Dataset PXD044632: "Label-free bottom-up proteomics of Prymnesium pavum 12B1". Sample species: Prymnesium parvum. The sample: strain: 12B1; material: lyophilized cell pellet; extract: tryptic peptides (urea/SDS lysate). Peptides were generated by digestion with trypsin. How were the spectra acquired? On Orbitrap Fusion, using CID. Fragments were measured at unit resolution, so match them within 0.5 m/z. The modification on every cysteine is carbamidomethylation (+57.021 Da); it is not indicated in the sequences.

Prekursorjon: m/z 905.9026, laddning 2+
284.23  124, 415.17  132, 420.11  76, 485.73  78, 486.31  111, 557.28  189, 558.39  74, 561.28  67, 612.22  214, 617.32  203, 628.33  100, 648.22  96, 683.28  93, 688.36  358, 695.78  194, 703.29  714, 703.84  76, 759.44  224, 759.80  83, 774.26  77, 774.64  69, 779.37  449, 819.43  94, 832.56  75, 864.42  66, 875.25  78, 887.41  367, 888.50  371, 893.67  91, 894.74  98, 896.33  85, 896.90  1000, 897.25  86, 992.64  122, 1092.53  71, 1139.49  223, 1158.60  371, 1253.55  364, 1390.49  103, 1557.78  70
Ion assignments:
  896.90 precursor-H2O++
  1253.55 y11
  1139.49 y10
  695.78 y12++
  415.17 y4-NH3
  992.64 y9
  1390.49 y12
  648.22 y6
  819.43 b6
  1092.53 b8
  561.28 y5
Putative peptide: EYQHNFCLASEGVEK
P(correct): 99%
Modifications: only the fixed ones; Share of listed intensity explained: 33%; Cleavages seen: 7 of 14; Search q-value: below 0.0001; Protein's organism: Prymnesium parvum; Stretches of unproven order: E1-Q3, C7-L8, E11-K15